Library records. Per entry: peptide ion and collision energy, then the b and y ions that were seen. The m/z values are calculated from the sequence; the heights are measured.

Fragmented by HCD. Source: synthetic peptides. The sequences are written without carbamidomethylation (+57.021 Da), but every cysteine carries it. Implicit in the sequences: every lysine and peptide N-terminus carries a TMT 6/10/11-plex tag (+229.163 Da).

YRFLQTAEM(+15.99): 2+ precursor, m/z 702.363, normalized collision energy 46
166.053 / 95 "y_1"
393.234 / 59 "b_1"
405.247 / 32 "b_4^2"
469.276 / 100 "b_5^2"
519.800 / 59 "b_6^2"
549.335 / 41 "b_2"
555.319 / 32 "b_7^2"
696.403 / 36 "b_3"
809.487 / 73 "b_4"
937.546 / 41 "b_5"
1038.593 / 27 "b_6"

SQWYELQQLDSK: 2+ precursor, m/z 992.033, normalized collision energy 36
317.202 / 25 "b_1"
376.276 / 23 "y_1"
445.261 / 44 "b_2"
463.308 / 100 "y_2"
578.335 / 23 "y_3"
631.340 / 39 "b_3"
691.419 / 23 "y_4"
794.403 / 29 "b_4"
819.477 / 17 "y_5"
923.446 / 60 "b_5"
947.536 / 20 "y_6"
1036.530 / 28 "b_6"
1060.620 / 20 "y_7"
1164.589 / 24 "b_7"
1189.663 / 18 "y_8"
1292.647 / 16 "b_8"
1352.726 / 17 "y_9"
1405.731 / 7 "b_9"
1520.758 / 21 "b_10"
1538.805 / 9 "y_10"
1607.790 / 2 "b_11"
1666.864 / 2 "y_11"

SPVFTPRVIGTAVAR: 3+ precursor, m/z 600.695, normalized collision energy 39
175.119 / 100 "y_1"
246.156 / 7 "y_2"
317.202 / 61 "b_1"
416.262 / 7 "y_4"
507.800 / 21 "b_7^2"
513.323 / 50 "b_3"
517.309 / 7 "y_5"
520.322 / 21 "y_10^2"
570.846 / 7 "y_11^2"
574.331 / 43 "y_6"
613.877 / 4 "b_9^2"
642.387 / 7 "b_10^2"
644.380 / 7 "y_12^2"
660.392 / 36 "b_4"
687.415 / 32 "y_7"
692.911 / 25 "b_11^2"
693.914 / 7 "y_13^2"
728.430 / 57 "b_12^2"
742.441 / 61 "y_14^2"
761.440 / 29 "b_5"
777.964 / 29 "b_13^2"
786.483 / 39 "y_8"
813.482 / 25 "b_14^2"

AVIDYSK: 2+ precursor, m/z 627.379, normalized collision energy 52
301.207 / 100 "b_1"
376.276 / 11 "y_1"
400.276 / 32 "b_2"
463.308 / 7 "y_2"
513.360 / 5 "b_3"
626.371 / 5 "y_3"
628.387 / 14 "b_4"
741.398 / 1 "y_4"